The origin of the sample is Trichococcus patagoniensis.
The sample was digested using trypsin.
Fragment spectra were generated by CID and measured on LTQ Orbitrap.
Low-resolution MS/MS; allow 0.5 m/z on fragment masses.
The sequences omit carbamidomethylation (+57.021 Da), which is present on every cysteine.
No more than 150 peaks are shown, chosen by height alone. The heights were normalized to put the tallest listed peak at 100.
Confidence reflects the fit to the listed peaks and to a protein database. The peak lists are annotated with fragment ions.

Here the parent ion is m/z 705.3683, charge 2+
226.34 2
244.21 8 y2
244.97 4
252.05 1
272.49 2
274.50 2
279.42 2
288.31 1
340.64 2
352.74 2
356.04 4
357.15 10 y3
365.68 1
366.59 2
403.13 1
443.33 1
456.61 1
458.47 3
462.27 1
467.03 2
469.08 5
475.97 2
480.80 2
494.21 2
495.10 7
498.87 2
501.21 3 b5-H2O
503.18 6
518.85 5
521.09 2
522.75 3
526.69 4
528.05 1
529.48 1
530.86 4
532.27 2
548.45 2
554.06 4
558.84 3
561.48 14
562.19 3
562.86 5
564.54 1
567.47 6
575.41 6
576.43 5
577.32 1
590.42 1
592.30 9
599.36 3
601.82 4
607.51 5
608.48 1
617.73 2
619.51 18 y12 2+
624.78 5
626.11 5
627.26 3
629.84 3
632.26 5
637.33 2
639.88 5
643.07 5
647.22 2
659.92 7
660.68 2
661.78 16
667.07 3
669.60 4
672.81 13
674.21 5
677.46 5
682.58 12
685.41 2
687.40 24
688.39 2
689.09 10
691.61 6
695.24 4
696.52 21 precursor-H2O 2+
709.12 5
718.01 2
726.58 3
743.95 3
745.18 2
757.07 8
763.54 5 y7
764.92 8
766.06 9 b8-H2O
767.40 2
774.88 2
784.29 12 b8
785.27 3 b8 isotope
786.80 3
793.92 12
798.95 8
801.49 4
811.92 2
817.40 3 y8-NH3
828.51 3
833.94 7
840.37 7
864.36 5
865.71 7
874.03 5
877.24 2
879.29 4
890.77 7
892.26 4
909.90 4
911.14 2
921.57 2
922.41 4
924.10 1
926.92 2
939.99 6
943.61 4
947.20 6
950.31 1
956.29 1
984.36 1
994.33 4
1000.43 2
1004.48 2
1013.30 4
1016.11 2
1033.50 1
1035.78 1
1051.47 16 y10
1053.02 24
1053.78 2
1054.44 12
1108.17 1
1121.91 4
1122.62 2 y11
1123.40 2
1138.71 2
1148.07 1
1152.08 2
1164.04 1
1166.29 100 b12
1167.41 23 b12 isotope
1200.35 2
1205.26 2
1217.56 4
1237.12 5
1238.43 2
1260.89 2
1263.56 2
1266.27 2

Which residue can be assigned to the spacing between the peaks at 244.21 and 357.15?
Difference 112.94, in line with leucine or isoleucine (L/I) (residue mass 113.08).

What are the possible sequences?
TADACGAHGVIIPK
Estimated confidence: 0.99

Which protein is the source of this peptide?
23S rRNA (Guanosine2251-2'-O)-methyltransferase (C8U37_11167, A0A2T5IJJ1), residues 154 to 167.

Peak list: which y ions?
y2, y3, y7, y10, y11 and y12.

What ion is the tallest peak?
m/z 1166.29, ion b12, the first 12 residues (TADACGAHGVII), charge 1+.